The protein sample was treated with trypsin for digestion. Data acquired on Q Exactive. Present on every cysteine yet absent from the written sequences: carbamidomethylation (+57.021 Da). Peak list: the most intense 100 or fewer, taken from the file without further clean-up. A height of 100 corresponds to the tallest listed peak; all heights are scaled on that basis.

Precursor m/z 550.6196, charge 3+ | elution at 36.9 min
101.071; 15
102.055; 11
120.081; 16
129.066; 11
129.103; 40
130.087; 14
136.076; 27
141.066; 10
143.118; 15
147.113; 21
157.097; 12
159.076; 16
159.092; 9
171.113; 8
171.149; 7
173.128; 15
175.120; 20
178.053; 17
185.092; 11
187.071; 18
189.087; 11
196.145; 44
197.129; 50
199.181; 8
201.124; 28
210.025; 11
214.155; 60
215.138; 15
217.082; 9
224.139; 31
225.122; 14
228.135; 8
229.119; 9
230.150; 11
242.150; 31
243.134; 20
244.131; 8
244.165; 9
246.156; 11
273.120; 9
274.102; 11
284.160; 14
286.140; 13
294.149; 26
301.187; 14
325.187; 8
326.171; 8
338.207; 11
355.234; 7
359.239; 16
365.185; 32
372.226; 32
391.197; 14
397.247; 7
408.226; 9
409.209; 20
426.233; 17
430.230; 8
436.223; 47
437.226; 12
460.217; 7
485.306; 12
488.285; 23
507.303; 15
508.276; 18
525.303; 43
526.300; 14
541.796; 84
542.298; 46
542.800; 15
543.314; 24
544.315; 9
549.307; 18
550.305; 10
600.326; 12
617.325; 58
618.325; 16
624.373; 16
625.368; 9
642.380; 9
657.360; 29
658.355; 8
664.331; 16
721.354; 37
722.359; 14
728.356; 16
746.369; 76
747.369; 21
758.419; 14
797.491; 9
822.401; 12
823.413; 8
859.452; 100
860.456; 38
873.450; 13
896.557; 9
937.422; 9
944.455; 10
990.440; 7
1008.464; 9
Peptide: QLTTVVADTGDIAAM[Oxidation]K
Reliability: very strong
Precursor error: +1.7 ppm; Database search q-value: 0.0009; Stretches of unproven order: Q1-L2, T3-V5, D11-I12
Interpreted peaks: 101.071 a1; 129.103 y1-H2O; 130.087 y1-NH3; 147.113 y1; 214.155 a2; 224.139 b2-H2O; 225.122 b2-NH3; 230.150 y2-CH4SO; 242.150 b2; 274.102 internal-DTG; 286.140 internal-VAD; 294.149 y2; 301.187 y3-CH4SO; 325.187 b3-H2O; 326.171 b3-NH3; 365.185 y3; 372.226 y4-CH4SO; 426.233 b4-H2O; 436.223 y4; 437.226 y4 13C; 460.217 y9-H2O²⁺; 485.306 y5-CH4SO; 525.303 b5-H2O; 543.314 b5; 544.315 b5 13C; 624.373 b6-H2O; 642.380 b6; 657.360 y7-CH4SO; 664.331 y6; 721.354 y7; 722.359 y7 13C; 822.401 y8; 937.422 y9; 1008.464 y10
Further peaks fit a co-eluting peptide: QLLEEELAR/2 at m/z 550.80, with 175.120 y1; 246.156 y2; 355.234 b3; 359.239 y3; 488.285 y4; 617.325 y5; 746.369 y6; 859.452 y7